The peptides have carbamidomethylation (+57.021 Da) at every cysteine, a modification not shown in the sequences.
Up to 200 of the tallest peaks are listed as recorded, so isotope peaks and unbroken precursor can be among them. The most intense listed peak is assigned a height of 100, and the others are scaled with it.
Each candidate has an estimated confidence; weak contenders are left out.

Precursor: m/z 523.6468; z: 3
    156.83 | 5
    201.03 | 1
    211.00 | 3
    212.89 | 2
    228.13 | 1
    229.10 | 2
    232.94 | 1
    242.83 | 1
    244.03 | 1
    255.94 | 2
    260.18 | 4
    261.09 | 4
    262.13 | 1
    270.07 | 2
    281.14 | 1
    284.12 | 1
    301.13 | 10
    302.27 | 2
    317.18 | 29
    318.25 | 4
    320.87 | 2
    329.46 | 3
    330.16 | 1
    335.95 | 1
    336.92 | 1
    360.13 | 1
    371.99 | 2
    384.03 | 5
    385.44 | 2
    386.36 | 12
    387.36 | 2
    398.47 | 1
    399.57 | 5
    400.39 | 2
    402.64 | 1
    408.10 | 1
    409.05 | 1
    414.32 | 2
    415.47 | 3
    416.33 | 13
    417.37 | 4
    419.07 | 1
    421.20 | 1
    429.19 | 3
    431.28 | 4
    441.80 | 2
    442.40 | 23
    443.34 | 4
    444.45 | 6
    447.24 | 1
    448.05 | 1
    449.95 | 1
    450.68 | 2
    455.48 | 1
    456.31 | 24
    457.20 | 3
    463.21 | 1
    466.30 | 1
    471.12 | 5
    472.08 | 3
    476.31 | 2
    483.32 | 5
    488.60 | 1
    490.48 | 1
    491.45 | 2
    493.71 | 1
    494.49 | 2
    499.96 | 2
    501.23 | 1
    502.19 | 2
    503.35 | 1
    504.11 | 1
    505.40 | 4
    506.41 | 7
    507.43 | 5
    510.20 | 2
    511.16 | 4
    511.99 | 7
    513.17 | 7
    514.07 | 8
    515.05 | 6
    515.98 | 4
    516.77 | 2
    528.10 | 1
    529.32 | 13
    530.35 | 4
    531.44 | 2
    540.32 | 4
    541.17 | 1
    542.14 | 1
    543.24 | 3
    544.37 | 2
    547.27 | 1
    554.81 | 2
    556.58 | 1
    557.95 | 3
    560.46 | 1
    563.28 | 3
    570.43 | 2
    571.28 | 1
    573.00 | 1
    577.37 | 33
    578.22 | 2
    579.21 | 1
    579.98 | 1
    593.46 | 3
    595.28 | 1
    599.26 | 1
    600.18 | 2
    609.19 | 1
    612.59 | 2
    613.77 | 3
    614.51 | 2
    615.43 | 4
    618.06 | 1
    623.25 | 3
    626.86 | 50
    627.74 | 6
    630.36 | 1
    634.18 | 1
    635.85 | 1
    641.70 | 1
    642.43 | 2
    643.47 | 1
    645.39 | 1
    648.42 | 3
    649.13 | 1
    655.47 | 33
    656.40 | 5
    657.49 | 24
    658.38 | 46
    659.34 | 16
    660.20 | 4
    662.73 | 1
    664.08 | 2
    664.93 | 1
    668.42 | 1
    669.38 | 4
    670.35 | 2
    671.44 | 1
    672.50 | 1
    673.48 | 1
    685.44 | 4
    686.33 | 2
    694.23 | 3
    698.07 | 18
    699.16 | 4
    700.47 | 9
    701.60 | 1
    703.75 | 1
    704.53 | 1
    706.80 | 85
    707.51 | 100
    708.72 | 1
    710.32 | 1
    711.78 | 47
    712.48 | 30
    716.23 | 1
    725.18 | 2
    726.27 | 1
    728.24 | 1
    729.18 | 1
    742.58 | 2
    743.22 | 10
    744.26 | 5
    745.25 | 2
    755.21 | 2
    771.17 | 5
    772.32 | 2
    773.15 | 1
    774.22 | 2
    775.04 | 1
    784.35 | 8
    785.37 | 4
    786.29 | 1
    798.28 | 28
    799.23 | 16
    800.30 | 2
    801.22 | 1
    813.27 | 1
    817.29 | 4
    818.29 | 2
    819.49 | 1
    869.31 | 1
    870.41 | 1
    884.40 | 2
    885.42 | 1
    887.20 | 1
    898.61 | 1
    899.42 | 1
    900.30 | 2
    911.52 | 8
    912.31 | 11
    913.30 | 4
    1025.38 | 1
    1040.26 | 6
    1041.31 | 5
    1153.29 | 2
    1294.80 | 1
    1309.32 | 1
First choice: GVVKVGEEIEIVGIK
Est. probability: 0.50
Could also be: GVVKVGEELEIVGIK (prob. 0.50)
These differ only by I and L, which have the same mass.
Observed mass: 1567.919 Da
Peak labels for the first candidate:
260.18: y_2
317.18: y_3
386.36: y_7++
416.33: y_4
417.37: y_4 isotope
456.31: b_9++
483.32: b_5
529.32: y_5
530.35: y_5 isotope
540.32: b_6
541.17: b_6 isotope
577.37: b_11++
593.46: y_11++
626.86: b_12++
655.47: b_13++
657.49: y_12++
658.38: y_6
659.34: y_6 isotope
669.38: b_7
670.35: b_7 isotope
698.07: y_13-H2O++
706.80: y_13++
711.78: b_14++
798.28: b_8
799.23: b_8 isotope
911.52: b_9

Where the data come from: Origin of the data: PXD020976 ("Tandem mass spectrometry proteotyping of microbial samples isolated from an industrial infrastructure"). The digest was prepared with trypsin. Acquisition instrument: LTQ Orbitrap. Low-resolution MS/MS; allow 0.5 m/z on fragment masses.